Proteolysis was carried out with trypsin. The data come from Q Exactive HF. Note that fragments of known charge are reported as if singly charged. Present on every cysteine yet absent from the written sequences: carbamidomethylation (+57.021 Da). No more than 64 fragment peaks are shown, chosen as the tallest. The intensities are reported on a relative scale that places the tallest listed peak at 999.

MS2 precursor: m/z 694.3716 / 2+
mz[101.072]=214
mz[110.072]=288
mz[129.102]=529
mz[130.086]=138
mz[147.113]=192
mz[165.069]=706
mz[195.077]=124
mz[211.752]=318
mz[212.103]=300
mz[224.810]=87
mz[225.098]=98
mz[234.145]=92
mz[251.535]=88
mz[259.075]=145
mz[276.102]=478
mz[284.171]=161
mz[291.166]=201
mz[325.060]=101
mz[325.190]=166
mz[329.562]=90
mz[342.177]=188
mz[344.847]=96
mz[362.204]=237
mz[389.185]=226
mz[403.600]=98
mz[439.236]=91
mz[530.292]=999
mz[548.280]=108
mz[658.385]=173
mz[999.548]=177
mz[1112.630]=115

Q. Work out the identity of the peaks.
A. {"147.11": "y1 +K", "234.15": "y2 +S", "291.17": "y3 +G", "362.20": "y4 +A", "530.29": "y6 +PA", "658.39": "y7 +K", "999.55": "y10 +NNL", "1112.63": "y11 +L", "276.10": "b2 +M(+15.99)Q", "389.19": "b3 +L", "129.10": "y1-18", "130.09": "y1-17", "212.10": "b2-64", "259.08": "b2-17", "342.18": "internal LNN", "101.07": "immonium Q"}

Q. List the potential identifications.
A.
  M(+15.99)QLNNLKPAAGSK 99%

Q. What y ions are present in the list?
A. y1, y2, y3, y4, y6, y7, y10 and y11.